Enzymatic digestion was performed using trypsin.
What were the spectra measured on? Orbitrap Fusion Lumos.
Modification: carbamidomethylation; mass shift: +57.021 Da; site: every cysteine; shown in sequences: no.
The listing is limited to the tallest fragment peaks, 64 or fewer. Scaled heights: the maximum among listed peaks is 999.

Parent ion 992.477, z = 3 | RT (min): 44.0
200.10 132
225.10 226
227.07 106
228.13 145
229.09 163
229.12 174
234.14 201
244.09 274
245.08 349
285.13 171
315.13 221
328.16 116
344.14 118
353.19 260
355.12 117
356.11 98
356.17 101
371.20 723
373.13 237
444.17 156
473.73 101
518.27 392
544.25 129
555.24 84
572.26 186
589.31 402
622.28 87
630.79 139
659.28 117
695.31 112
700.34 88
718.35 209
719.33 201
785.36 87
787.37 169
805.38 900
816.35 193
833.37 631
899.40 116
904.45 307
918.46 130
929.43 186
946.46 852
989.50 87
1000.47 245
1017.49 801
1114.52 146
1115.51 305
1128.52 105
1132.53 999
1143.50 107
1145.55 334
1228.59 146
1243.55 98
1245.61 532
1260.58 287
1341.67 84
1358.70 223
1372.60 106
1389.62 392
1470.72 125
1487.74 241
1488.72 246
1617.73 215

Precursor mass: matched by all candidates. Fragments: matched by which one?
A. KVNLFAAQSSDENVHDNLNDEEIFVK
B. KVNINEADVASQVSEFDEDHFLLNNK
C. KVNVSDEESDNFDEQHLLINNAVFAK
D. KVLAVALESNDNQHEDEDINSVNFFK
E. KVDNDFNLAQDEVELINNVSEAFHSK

It is E, KVDNDFNLAQDEVELINNVSEAFHSK. Matched b and y ions stand at 0 for A, 1 for B, 0 for C, 1 for D and 23 for E.

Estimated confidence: very strong
What each peak is:
200.10 int. AQ
225.10 int. HS
227.07 int. DE-18
228.13 int. NL
229.09 int. NN
229.12 int. EV
234.14 y_2
244.09 int. QD
245.08 int. DE
285.13 int. FH
315.13 int. AQD
328.16 int. NNV
344.14 int. DEV
353.19 y_3-18
355.12 int. QDE-18
356.17 int. AFH
371.20 y_3
373.13 int. QDE
444.17 int. VDND
473.73 b_8^2
518.27 y_4
555.24 b_5-17
572.26 b_5
589.31 y_5
622.28 b_11-17^2
630.79 b_11^2
695.31 b_12^2
700.34 y_6-18
718.35 y_6
719.33 b_6
787.37 y_7-18
805.38 y_7
816.35 b_7-17
833.37 b_7
904.45 y_8
918.46 a_8
929.43 b_8-17
946.46 b_8
989.50 a_9
1000.47 b_9-17
1017.49 b_9
1114.52 y_10-18
1115.51 y_10-17
1128.52 b_10-17
1132.53 y_10
1145.55 b_10
1228.59 y_11-17
1243.55 b_11-17
1245.61 y_11
1260.58 b_11
1341.67 y_12-17
1358.70 y_12
1372.60 b_12-17
1389.62 b_12
1470.72 y_13-17
1487.74 y_13
1617.73 b_14